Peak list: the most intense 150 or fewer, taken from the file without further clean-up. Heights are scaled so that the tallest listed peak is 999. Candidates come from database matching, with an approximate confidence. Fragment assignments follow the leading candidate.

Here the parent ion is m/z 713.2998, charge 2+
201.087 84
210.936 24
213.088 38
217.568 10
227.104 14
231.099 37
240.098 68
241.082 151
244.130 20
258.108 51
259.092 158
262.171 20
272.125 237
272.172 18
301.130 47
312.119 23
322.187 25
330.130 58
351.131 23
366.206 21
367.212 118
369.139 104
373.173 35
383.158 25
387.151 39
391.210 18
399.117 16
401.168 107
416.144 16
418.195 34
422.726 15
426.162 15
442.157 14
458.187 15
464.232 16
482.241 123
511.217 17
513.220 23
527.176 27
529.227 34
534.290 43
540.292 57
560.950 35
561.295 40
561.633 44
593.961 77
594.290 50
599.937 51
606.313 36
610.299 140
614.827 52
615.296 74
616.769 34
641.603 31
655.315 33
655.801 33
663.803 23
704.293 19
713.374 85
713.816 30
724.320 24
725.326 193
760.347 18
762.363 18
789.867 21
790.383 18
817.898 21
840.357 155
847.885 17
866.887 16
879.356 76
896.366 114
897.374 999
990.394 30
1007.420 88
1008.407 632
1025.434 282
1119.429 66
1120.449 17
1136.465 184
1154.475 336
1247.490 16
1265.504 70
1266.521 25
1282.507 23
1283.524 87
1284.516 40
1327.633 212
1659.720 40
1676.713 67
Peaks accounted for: 201.087 [internal AE]; 231.099 [internal EE-CO]; 240.098 [internal EQ-H2O]; 241.082 [internal EE-H2O]; 244.130 [a3+]; 258.108 [internal EQ]; 259.092 [internal EE]; 262.171 [y2-H2O+]; 272.125 [b3+]; 312.119 [internal AEE-H2O]; 330.130 [internal AEE]; 367.212 [y3+]; 369.139 [internal EEQ-H2O]; 373.173 [a4+]; 383.158 [b4-H2O+]; 387.151 [internal EEQ]; 401.168 [b4+]; 416.144 [internal QGDD]; 458.187 [internal AEEQ]; 464.232 [y4-H2O+]; 482.241 [y4+]; 511.217 [b5-H2O+]; 513.220 [y9++]; 529.227 [b5+]; 610.299 [y5+]; 704.293 [precursor-H2O++]; 725.326 [y6+]; 840.357 [y7+]; 879.356 [y8-H2O+]; 897.374 [y8+]; 1007.420 [y9-H2O+]; 1008.407 [y9-NH3+]; 1025.434 [y9+]; 1136.465 [y10-H2O+]; 1154.475 [y10+]; 1265.504 [y11-H2O+]; 1266.521 [y11-H2O+ iso1]; 1283.524 [y11+]; 1284.516 [y11+ iso1]
Sequence: AAEEQGDDQDSEK(+4.03) 0.99
Molecular formula: C54H80[2H]4N16O29
Bond coverage: 9 of 12
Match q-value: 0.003
Neutral mass: 1424.585 Da
Residues the ladder does not order: S11-K13

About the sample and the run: Organism of origin: Homo sapiens. enzyme=trypsin. The experiment used Q Exactive HF-X as its mass spectrometer. Peaks come from MaxQuant's processed lists, in which most multiply charged fragments are given as 1+.